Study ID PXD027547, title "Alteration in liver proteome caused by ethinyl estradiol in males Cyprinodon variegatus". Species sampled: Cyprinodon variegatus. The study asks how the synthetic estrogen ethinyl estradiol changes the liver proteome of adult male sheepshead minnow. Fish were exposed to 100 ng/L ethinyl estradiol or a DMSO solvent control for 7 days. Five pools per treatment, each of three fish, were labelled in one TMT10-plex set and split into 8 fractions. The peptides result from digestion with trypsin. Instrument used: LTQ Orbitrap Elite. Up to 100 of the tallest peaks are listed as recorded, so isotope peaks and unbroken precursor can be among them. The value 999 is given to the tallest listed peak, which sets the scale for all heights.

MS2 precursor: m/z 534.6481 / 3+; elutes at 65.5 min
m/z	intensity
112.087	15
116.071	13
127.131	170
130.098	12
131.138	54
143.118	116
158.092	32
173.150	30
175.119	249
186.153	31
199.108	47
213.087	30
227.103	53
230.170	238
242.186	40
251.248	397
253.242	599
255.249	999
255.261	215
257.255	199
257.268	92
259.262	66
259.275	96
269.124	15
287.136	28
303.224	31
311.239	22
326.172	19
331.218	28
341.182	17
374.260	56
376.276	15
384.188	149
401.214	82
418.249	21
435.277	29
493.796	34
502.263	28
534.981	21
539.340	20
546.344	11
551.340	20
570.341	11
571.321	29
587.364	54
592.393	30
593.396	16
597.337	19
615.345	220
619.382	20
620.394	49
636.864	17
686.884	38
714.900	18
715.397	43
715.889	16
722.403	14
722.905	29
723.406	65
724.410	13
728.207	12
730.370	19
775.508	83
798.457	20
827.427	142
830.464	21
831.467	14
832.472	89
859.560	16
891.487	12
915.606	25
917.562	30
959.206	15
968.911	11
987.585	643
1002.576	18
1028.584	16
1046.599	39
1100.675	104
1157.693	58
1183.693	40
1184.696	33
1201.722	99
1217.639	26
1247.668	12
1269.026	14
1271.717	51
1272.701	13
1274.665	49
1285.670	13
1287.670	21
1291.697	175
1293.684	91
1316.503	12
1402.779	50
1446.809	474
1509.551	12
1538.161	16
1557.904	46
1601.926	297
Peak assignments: immonium R-NH3 = 112.087; reporter ion = 127.131; reporter ion = 131.138; y1-NH3+ = 158.092; y1+ = 175.119; whole tag = 230.170; y2-NH3+ = 287.136; a1+ = 303.224; internal-PDL = 326.172; b1+ = 331.218; y3-NH3+ = 384.188; y3+ = 401.214; b2+ = 418.249; y4+ = 502.263; internal-K(tmt)PD = 570.341; y5-H2O+ = 597.337; y5+ = 615.345; y6+ = 730.370; b3+ = 775.508; y7+ = 827.427; b5+ = 987.585; b6+ = 1100.675; b7+ = 1201.722; y9+ = 1271.717; p+ = 1601.926
Assignment: (tmt)-TSK(tmt)PDLTPER - high, 99%
Formula: C64[13C]8H122N16[15N]2O22
Monoisotopic mass: 1600.9190 Da
Share of listed intensity explained: 35%
Bond coverage: 8 of 9
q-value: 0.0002
Residues the ladder does not order: P8-E9